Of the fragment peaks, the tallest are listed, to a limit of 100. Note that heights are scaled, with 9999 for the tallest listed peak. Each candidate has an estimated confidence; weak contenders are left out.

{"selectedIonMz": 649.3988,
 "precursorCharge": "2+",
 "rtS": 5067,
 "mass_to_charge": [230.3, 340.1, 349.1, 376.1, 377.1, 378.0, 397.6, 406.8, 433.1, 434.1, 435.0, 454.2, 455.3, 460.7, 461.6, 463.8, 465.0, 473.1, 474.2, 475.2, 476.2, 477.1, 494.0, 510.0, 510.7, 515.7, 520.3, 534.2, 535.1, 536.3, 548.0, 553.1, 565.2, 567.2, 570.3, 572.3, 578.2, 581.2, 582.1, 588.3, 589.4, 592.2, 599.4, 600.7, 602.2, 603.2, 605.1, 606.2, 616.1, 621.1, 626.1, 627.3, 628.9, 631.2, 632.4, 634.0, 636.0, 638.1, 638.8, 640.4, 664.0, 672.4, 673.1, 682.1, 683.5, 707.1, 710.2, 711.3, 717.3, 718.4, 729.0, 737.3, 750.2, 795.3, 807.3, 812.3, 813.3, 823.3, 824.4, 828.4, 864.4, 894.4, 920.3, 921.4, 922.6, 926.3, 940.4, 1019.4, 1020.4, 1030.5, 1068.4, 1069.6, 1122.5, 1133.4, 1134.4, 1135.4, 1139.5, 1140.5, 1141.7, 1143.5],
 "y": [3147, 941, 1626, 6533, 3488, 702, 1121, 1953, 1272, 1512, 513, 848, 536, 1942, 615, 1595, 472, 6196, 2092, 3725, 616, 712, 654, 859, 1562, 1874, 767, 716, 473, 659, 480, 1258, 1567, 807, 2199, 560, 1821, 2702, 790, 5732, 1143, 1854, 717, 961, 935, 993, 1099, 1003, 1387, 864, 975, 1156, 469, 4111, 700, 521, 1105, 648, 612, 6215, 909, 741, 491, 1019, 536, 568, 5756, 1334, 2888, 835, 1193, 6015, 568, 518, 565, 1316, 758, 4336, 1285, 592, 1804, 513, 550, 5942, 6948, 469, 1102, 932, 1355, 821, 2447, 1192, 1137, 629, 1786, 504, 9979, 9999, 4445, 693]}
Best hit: (+229.16)-FGFELVK(+229.16)
Match confidence: confident
Lower-ranked matches: none in contention
Molecular formula: C58[13C]8H102N10[15N]2O14; Calculated monoisotopic mass: 1296.7848 Da; Error: -1.3 ppm; Matched intensity: 33%; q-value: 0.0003; Residues the ladder does not order: none
Identified fragments: a1 = 349.1 | y1 = 376.1 | b2 = 434.1 | b2 13C = 435.0 | y2 = 475.2 | y2 13C = 476.2 | a3 = 553.1 | y3-18 = 570.3 | b3 = 581.2 | b3 13C = 582.1 | y3 = 588.3 | y3 13C = 589.4 | p-18^2 = 640.4 | b4 = 710.2 | b4 13C = 711.3 | y4 = 717.3 | y4 13C = 718.4 | a5 = 795.3 | b5 = 823.3 | b5 13C = 824.4 | y5 = 864.4 | a6 = 894.4 | y6 = 921.4

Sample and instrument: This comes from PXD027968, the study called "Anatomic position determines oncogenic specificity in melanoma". The sample originates from Homo sapiens. Cell lysis, anti-V5 immunoprecipitation on Protein G beads, on-bead trypsin/LysC digestion, TMT11-plex labelling, high-pH reversed-phase fractionation into 4 fractions; EASY-nLC 1200 with Orbitrap Fusion Lumos, MS3 SPS. Experimental condition: strain: WM3918; material: melanoma cells; genotype: CRKL overexpression; extract: anti-V5 immunoprecipitation; multiplexed groups: V5-tagged CRKL bait (6 replicates) and untagged CRKL control (5 replicates). The digestion used trypsin. Peptides were fragmented with CID and the spectra were recorded on Orbitrap Fusion Lumos. Low-resolution MS/MS; allow 0.5 m/z on fragment masses.